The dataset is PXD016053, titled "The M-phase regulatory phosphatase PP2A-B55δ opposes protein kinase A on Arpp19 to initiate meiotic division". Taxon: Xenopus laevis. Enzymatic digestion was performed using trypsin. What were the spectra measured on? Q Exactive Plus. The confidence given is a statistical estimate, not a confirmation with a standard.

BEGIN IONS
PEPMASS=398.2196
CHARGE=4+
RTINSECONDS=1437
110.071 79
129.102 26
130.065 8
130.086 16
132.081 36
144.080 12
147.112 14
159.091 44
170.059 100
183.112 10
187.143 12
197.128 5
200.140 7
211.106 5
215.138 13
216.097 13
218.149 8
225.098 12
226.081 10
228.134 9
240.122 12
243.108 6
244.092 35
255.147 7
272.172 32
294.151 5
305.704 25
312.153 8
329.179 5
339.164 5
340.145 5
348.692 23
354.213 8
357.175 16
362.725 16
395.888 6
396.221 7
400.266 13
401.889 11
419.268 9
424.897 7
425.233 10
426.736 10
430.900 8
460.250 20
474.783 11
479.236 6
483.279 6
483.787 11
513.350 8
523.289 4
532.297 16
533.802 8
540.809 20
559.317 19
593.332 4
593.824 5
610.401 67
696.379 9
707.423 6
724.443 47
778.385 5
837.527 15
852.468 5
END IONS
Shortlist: {"WLSHTLGVHVNQAK": "confident, 99%"}
Modified residues: none | Calculated monoisotopic mass: 1588.8474 Da | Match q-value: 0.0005 | Observed mass: 1588.849 Da | Stretches of unproven order: W1-L2, G7-V8, N11-Q12
Marked peaks:
| m/z | ion |
|---|---|
| 110.071 | imm H |
| 129.102 | y1-H2O |
| 130.086 | y1-NH3 |
| 147.112 | y1 |
| 159.091 | imm W |
| 200.140 | y2-H2O |
| 218.149 | y2 |
| 272.172 | a2 |
| 329.179 | y3-NH3 |
| 348.692 | y6 2+ |
| 401.889 | y11 3+ |
| 426.736 | y8 2+ |
| 430.900 | y12 3+ |
| 460.250 | y4 |
| 479.236 | int HVNQ |
| 483.279 | y9 2+ |
| 533.802 | y10 2+ |
| 559.317 | y5 |
| 593.824 | y11-NH3 2+ |
| 696.379 | y6 |
| 852.468 | y8 |
Likely interfering peptide: INEINPLKPR (3+), giving b2 228.134, b3 357.175, y3 400.266, y4 513.350, y5 610.401, y6 724.443, y7 837.527